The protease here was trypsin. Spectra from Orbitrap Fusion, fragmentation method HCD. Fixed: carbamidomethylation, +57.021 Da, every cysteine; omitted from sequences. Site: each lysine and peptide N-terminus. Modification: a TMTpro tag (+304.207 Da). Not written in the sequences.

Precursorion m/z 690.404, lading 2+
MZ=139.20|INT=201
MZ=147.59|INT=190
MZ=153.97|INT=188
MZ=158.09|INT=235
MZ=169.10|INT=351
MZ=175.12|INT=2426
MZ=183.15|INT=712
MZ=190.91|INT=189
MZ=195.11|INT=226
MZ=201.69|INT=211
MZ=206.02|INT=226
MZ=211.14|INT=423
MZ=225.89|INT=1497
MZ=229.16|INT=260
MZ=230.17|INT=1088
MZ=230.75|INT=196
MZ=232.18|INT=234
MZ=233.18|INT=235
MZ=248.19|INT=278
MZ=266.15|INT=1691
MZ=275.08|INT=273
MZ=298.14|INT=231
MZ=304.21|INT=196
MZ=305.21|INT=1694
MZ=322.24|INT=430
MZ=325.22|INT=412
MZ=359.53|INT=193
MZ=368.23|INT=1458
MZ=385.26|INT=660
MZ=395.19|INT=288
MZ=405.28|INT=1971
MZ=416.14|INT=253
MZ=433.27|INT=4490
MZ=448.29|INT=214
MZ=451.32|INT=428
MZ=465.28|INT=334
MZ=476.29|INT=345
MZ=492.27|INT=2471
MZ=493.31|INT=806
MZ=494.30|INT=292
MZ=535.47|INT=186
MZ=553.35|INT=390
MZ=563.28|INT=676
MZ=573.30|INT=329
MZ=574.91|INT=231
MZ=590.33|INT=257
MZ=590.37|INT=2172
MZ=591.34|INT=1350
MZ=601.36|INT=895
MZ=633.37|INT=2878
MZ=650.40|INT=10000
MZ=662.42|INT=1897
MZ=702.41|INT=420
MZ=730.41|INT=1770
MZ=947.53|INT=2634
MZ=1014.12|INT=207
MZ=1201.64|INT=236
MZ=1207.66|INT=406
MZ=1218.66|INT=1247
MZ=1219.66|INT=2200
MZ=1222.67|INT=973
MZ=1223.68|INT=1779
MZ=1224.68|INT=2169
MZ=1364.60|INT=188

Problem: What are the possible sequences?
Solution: QPAEPPAPLR - 98%

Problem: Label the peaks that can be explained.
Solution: 650.40 (y6), 433.27 (b1), 633.37 (y6-NH3), 947.53 (y9), 175.12 (y1), 405.28 (a1), 730.41 (b4), 305.21 (whole tag), 266.15 (internal PPA), 368.23 (y3-NH3), 601.36 (b3), 183.15 (internal PL-CO), 563.28 (internal PAEPPA), 385.26 (y3), 211.14 (internal PL), 702.41 (a4), 553.35 (y5), 169.10 (internal PA), 476.29 (internal PPAPL), 395.19 (internal PAEP), 158.09 (y1-NH3), 298.14 (internal PAE), 195.11 (internal PP)

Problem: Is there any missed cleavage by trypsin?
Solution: Zero missed sites.

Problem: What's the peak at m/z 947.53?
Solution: m/z 947.53: y9, the last 9 residues (PAEPPAPLR), charge 1+.

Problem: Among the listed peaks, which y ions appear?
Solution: y1, y3, y5, y6 and y9.

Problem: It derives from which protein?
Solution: Tensin 1 (Tns1, A0A8I6A656), residues 1087 to 1096.